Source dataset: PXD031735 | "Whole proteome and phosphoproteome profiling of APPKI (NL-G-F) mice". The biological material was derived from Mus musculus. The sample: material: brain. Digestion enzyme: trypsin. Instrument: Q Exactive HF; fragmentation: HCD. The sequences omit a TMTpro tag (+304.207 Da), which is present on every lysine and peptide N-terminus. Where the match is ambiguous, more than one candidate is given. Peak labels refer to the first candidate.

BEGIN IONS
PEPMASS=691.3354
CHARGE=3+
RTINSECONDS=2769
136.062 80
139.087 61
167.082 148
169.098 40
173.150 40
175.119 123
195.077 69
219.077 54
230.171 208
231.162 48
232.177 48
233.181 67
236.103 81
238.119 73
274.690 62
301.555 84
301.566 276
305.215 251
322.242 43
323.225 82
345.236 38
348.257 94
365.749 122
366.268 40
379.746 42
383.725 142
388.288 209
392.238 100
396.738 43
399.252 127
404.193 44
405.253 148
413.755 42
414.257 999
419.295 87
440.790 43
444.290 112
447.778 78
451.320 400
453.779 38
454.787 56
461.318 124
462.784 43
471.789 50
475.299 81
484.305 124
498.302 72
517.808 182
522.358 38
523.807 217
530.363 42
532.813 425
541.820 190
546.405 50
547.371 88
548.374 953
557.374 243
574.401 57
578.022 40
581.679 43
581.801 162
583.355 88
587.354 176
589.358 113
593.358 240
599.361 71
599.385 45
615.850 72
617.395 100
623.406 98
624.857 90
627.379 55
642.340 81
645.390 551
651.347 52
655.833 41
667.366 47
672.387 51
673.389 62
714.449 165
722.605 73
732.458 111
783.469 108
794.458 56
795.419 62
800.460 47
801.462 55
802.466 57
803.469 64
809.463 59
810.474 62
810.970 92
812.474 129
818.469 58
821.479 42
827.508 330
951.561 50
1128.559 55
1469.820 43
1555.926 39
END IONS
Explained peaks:
451.320 → y1 +K
548.374 → y2 +P
274.690 → y2++
461.318 → b1 +R
231.162 → b1++
574.401 → b2 +L
379.746 → b4++ +PS
530.363 → y2-H2O
617.395 → y3-H3PO4
714.449 → y4-H3PO4
557.374 → b2-NH3
827.508 → b5-H3PO4
414.257 → b5-H3PO4++
462.784 → b6-H3PO4++
498.302 → b7-H3PO4++
581.801 → b8-H3PO4++
546.405 → a2
305.215 → cleaved tag
Possible sequences: {"RLPSS(+79.97)PAS(+79.97)PS(+79.97)PK": "98%"}
Modified residues: phosphorylation on S5, phosphorylation on S8 and phosphorylation on S10; Elemental formula: C69[13C]14H143N18[15N]4O32P3; Monoisotopic mass: 2070.9803 Da; Precursor error: +2.0 ppm; Intensity explained: 35%; Bond coverage: 5 of 11; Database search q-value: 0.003; From protein: Band 4.1-like protein 1 (Epb41l1, Q9Z2H5); Location: 537-548; Measured neutral mass: 2070.984 Da; Residues the ladder does not order: P3-S4, S5-S10